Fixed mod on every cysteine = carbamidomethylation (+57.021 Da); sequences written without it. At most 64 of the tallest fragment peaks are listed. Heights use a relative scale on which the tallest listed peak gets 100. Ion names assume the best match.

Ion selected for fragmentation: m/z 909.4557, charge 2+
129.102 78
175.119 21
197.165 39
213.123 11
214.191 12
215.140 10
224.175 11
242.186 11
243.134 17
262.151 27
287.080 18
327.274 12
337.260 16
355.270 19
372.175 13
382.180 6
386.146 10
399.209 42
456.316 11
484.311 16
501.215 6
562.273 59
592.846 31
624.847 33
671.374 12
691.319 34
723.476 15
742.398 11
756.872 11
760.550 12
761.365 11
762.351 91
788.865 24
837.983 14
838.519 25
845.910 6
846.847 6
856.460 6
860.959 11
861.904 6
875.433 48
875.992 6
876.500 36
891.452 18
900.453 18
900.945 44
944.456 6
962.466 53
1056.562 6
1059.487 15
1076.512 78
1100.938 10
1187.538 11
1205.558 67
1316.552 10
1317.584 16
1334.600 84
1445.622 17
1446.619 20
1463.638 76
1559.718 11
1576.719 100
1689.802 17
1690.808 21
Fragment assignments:
175.119  y1 +R
262.151  y2 +S
399.209  y3 +H
562.273  y4 +Y
691.319  y5 +E
762.351  y6 +A
875.433  y7 +L
962.466  y8 +S
1076.512  y9 +N
1205.558  y10 +E
1334.600  y11 +E
1463.638  y12 +E
1576.719  y13 +L
788.865  y13^2
1689.802  y14 +I
242.186  b2 +KI
355.270  b3 +L
484.311  b4 +E
742.398  b6 +EE
1056.562  b9 +NSL
382.180  y3-17
944.456  y8-18
1059.487  y9-17
1187.538  y10-18
1445.622  y12-18
1446.619  y12-17
224.175  b2-18
337.260  b3-18
214.191  a2
327.274  a3
456.316  a4
900.453  precursor-18^2
900.945  precursor-17^2
215.140  int LE-28
243.134  int LE
372.175  int LEE
501.215  int LEEE
1690.808  y14 iso1
Peptide: KILEEENSLAEYHSR, 99%
Chemical formula: C78H124N22O28
Monoisotopic mass: 1816.8955 Da
Mass error: +0.7 ppm
Explained intensity: 71%
Bonds covered: 14 of 14
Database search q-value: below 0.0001
Protein match: Activating signal cointegrator 1 (TRIP4, Q15650)
Observed mass: 1816.897 Da
Order not shown by the fragments: none

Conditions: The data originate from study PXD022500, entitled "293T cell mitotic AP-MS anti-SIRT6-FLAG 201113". Taxon: Homo sapiens. Sample conditions: strain: HEK293T; material: cells; treatment: paclitaxel (mitotic arrest); time: mitosis; medium: DMEM with 10% fetal bovine serum; extract: anti-FLAG immunoprecipitation, in-gel digest. The digest was prepared with trypsin. How were the spectra acquired? On Q Exactive HF, using HCD.